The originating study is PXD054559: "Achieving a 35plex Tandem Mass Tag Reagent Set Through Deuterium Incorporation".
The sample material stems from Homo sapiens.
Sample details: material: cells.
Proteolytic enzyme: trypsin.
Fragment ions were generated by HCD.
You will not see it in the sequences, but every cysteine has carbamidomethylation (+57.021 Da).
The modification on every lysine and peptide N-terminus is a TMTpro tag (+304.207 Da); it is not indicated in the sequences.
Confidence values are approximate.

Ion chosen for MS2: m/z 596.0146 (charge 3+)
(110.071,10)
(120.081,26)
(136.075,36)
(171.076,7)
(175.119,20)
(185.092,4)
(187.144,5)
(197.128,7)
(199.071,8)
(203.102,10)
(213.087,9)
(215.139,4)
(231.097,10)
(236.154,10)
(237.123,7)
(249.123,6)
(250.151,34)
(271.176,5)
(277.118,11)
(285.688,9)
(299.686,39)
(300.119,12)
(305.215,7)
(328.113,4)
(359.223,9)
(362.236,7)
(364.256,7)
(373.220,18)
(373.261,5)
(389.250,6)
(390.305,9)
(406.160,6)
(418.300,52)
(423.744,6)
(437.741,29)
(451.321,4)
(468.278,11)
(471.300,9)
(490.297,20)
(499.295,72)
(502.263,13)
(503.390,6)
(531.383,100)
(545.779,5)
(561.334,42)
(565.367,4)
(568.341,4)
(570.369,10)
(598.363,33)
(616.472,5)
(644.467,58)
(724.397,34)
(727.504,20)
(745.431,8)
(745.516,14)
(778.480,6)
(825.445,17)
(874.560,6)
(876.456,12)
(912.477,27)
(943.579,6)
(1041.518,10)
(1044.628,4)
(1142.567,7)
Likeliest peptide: LLITESTYATTIR
Posterior probability: 99%
Alternatives: none in contention
Molecular formula: C74[13C]7H137N17[15N]2O25
Precursor error: +0.6 ppm
Matched intensity: 55%
Cleavages seen: 11 of 12
Organism: Homo sapiens
Specificity: one end was not made by the enzyme
Order not fixed by the main ion series: T11-I12
Peak annotations: immonium Y 136.075; y1 175.119; internal-TT-H2O 185.092; internal-IT-CO 187.144; internal-IT-H2O 197.128; internal-TT 203.102; internal-TE-H2O 213.087; internal-IT 215.139; internal-TE 231.097; y2-NH3 271.176; whole tag 305.215; y3 389.250; a1 390.305; b1 418.300; y4 490.297; a2 503.390; b2 531.383; y5 561.334; a3 616.472; b3 644.467; y6 724.397; b4-H2O 727.504; b4 745.516; y7 825.445; b5 874.560; y8 912.477; b6-H2O 943.579; y9 1041.518; b7-H2O 1044.628; y10 1142.567